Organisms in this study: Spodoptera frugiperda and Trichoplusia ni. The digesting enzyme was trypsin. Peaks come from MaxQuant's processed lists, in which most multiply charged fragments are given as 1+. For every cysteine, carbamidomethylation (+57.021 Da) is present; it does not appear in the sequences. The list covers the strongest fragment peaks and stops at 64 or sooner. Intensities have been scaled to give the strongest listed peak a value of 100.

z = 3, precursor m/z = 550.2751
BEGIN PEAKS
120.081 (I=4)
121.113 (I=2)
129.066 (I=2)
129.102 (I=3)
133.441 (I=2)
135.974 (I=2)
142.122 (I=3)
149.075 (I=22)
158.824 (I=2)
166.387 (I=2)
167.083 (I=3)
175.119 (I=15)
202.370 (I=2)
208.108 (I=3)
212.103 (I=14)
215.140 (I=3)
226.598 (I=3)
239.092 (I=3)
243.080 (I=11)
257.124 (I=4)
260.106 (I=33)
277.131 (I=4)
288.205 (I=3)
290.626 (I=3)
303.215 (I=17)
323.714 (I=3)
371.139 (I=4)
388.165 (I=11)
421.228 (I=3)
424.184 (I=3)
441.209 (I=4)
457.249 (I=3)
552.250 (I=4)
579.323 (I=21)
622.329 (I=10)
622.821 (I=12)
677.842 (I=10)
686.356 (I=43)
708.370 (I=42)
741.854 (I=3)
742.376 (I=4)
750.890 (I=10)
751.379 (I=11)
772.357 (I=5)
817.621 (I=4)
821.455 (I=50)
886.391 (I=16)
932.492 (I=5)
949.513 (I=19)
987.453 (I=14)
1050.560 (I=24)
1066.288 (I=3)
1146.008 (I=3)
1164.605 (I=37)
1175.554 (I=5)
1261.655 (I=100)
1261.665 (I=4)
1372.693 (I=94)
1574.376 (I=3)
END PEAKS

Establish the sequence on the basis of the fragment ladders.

Taking the precursor at m/z 550.2751 with its charge of 3+, we get a neutral mass of 1647.803 Da.

y-ion series, C-terminus onward, starting at 19.018 (water plus a proton):
y1 175.119: +156.101 = R
y2 303.215: +128.096 = K
y4 579.323: +276.108 = possibly E + F
y5 708.370: +129.047 = E
y6 821.455: +113.085 = L/I
y7 949.513: +128.058 = Q
y8 1050.560: +101.047 = T
y9 1164.605: +114.045 = N
y10 1261.655: +97.050 = P
From the final y ion to the full peptide (MH+): 387.16 = an unresolved gap

b series, N-terminal end first, starting from the mass of a proton (1.007):
b2 260.106: +259.099 = possibly C(+57.02) + V, or M + Q
b3 388.165: +128.059 = Q

These singly charged ions give only part of the sequence: {259.099}QPNTQLE{276.108}KR. L = Leu or Ile.

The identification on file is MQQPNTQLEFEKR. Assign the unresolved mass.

- MQ: calculated 259.099, observed 259.099
- FE: calculated 276.111, observed 276.108
Its calculated mass is 1647.804 Da, and the precursor gives 1647.803.

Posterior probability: 99%
Matched peaks:
imm. F	120.081
y1	175.119
int PN	212.103
b2-NH3	243.080
int QQ	257.124
b2	260.106
y2	303.215
b3-NH3	371.139
b3	388.165
int QPNT	441.209
y4	579.323
y10-H2O(2+)	622.329
y10-NH3(2+)	622.821
y11-H2O(2+)	686.356
y5	708.370
y6	821.455
y7-NH3	932.492
y7	949.513
y8	1050.560
y9	1164.605
y10	1261.655
y11-NH3	1372.693